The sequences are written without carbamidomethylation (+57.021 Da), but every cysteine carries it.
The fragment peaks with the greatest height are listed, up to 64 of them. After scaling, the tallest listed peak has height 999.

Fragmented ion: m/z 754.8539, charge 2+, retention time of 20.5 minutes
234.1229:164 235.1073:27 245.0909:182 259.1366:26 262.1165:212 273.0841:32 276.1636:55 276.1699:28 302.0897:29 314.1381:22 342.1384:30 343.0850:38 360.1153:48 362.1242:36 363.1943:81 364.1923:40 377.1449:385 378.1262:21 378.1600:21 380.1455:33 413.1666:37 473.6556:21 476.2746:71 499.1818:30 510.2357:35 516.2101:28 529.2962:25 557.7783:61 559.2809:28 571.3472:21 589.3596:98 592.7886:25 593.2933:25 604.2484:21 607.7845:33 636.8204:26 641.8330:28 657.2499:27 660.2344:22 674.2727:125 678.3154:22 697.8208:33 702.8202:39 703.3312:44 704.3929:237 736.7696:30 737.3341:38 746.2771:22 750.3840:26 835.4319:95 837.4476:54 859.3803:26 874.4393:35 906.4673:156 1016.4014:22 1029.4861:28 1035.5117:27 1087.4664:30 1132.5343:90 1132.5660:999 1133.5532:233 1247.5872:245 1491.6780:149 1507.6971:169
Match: NFDPEAMDLLSTR
Chance of being right: 99%
Alternatives: none
Modified residues: none
Mass error: -2.9 ppm
Measured neutral mass: 1507.693 Da
Explained peaks: 276.1636 y2; 363.1943 y3; 476.2746 y4; 589.3596 y5; 704.3929 y6; 835.4319 y7; 906.4673 y8; 1035.5117 y9; 1132.5660 y10; 1247.5872 y11; 697.8208 y12^2+; 262.1165 b2; 377.1449 b3; 674.2727 b6; 259.1366 y2-NH3; 571.3472 y5-H2O; 557.7783 y10-H2O^2+; 245.0909 b2-NH3; 360.1153 b3-NH3; 657.2499 b6-NH3; 1016.4014 b9-NH3; 234.1229 a2; 413.1666 int DPEA

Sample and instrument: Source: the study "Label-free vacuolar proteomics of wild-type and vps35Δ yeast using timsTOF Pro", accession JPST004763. Source organism: Saccharomyces cerevisiae. The sample: strain: BY4741; material: isolated vacuoles; genotype: vps35 deletion; time: stationary phase. enzyme=trypsin. The peptides were measured on timsTOF Pro.